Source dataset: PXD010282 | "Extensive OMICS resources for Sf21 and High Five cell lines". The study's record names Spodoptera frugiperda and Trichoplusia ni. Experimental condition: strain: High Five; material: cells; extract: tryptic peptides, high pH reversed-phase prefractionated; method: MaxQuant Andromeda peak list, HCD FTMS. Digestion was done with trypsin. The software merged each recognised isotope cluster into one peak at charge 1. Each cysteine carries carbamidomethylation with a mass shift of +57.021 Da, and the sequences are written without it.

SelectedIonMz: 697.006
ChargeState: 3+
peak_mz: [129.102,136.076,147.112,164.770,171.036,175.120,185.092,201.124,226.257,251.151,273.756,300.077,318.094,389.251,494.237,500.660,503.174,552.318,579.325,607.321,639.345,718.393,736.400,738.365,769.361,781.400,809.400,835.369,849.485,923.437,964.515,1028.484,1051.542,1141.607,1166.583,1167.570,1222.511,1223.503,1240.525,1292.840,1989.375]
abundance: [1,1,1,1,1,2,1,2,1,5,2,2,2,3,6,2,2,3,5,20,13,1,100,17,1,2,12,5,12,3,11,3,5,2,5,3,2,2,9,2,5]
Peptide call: LHENLMANN[Deamidated]SDLPSYITR
Estimated confidence: 65%
Other contenders: LHENLMANN[Deamidated]SDLPSYLTR, 30%
Peak assignments (best match): 136.076 is imm. Y, 175.120 is y1, 185.092 is internal-PS, 251.151 is b2, 318.094 is internal-N[Deamidated]SD, 389.251 is y3, 494.237 is b4, 552.318 is y4, 579.325 is a5, 607.321 is b5, 639.345 is y5, 718.393 is y6-H2O, 736.400 is y6, 738.365 is b6, 769.361 is b14 2+, 781.400 is a7, 809.400 is b7, 849.485 is y7, 923.437 is b8, 964.515 is y8, 1051.542 is y9, 1166.583 is y10, 1222.511 is b11-H2O, 1223.503 is b11-NH3, 1240.525 is b11